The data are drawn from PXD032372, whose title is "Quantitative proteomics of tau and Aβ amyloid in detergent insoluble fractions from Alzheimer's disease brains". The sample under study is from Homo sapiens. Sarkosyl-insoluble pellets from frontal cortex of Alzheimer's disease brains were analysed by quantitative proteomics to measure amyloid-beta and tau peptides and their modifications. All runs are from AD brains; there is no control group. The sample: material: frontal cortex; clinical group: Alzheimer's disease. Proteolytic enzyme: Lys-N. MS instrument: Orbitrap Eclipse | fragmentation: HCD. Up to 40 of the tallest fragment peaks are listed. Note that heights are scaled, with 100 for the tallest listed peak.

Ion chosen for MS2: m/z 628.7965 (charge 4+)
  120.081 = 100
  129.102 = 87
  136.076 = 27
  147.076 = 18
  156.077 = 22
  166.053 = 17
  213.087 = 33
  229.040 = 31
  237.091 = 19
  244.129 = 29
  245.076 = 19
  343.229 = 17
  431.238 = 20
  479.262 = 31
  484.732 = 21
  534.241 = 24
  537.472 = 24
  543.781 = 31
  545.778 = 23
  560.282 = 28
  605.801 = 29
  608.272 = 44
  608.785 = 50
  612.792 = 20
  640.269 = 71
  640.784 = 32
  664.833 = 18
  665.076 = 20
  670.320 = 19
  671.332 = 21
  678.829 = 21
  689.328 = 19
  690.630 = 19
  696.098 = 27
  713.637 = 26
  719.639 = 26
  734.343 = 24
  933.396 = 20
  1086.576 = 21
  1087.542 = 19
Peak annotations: 237.091 -> y2 +M[+15.9949]A, 534.241 -> y9++, 640.269 -> y11++ +PD, 479.262 -> b8++, 1086.576 -> b9 +E, 543.781 -> b9++, 120.081 -> F immonium
Shortlist:
1. KLRFPAEDEFPDLSAH[+57.0215]NNHM[+15.9949]A, unlikely, 20%
2. KLRFPAEDEFPDLSAHNNH[+57.0215]M[+15.9949]A, unlikely, 20%
These differ only in where the modification sits.